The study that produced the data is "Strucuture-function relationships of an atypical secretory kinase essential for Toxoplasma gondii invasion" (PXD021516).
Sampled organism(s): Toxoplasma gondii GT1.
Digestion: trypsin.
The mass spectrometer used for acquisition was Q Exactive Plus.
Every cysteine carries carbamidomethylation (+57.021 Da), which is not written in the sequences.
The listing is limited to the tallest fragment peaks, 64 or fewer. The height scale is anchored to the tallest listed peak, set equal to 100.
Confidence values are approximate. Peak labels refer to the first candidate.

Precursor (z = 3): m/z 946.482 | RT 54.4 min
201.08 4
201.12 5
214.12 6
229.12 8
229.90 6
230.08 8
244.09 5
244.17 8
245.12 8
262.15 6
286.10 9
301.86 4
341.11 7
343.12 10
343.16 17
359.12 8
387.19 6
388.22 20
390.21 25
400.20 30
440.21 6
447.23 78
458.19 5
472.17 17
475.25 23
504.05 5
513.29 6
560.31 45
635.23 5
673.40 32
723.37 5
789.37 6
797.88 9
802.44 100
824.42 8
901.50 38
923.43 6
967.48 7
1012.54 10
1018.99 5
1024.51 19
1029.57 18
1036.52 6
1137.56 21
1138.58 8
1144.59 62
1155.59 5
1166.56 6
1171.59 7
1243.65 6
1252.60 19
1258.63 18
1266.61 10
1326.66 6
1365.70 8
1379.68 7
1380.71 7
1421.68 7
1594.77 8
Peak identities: 201.12: int SL | 229.12: int LD | 230.08: int ND | 244.09: int DQ | 244.17: a3+ | 245.12: y2-NH3+ | 262.15: y2+ | 343.16: int DLN | 387.19: b4+ | 390.21: y4+ | 440.21: b5-H2O+ | 447.23: y5+ | 458.19: int DLND | 560.31: y6+ | 673.40: y7+ | 789.37: b16-NH3++ | 797.88: b16++ | 802.44: y8+ | 901.50: y9+ | 967.48: b10+ | 1012.54: y10-NH3+ | 1024.51: b11+ | 1029.57: y10+ | 1144.59: y11+ | 1243.65: y12+ | 1252.60: b13+ | 1365.70: b14+ | 1594.77: b16+
Sequence: ASLDATLSHAGLDLNDVDQVELLGGASR
Posterior probability: 0.99
PTMs: none
Formula: C119H197N35O45
Backbone bonds with an ion: 15 of 27
Taxon: Toxoplasma gondii
Observed mass: 2836.424 Da
Order taken from the database: A1-D4, A5-A10, L12-D13, N15-D16, G25-A26, S27-R28